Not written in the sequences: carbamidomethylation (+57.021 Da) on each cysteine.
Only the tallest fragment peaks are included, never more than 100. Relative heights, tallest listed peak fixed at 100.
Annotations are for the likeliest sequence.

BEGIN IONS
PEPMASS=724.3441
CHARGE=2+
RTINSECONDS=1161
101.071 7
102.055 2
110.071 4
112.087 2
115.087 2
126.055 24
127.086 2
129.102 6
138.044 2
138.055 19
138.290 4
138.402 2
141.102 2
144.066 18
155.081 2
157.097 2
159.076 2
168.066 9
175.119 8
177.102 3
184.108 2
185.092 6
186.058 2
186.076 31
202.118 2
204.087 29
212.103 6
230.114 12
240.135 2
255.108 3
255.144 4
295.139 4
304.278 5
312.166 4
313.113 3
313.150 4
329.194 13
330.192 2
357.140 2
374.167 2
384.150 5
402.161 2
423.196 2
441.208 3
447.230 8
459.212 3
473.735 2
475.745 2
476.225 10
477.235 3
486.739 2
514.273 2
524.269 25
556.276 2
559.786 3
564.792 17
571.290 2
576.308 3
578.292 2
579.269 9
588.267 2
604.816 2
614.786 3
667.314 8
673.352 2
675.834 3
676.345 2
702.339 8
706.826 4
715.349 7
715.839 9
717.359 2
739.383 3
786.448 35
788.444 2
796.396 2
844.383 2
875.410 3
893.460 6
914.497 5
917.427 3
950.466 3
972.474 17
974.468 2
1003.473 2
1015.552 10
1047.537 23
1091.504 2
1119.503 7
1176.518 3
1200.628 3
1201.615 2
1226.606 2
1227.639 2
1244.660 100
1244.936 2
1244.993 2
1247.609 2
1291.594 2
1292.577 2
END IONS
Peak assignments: 564.792 -> y11++, 972.474 -> y10+, 329.194 -> y3+, 476.225 -> b4+, 715.839 -> prec-NH3++, 175.119 -> y1+, 1119.503 -> b11+, 715.349 -> prec-H2O++, 312.166 -> y3-NH3+, 255.144 -> y2-NH3+, 441.208 -> y4-NH3+, 177.102 -> a2+, 875.410 -> y9+, 1176.518 -> b12+, 486.739 -> y10++, 717.359 -> y7+, 556.276 -> y11-NH3++, 102.055 -> immonium E, 112.087 -> immonium R-NH3
Candidate: GFDRPGTTGTEGPR [0.90]
Modified residues: none; Molecular formula: C60H94N20O22; Theoretical neutral mass: 1446.6852 Da; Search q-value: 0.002; Protein's organism: Toxoplasma gondii; Residues the ladder does not order: G1-D3, G6-T7, T8-E11

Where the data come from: Source organism: Toxoplasma gondii GT1. Sample conditions: material: tachyzoites. The proteins underwent trypsin digestion. These spectra were measured on Q Exactive.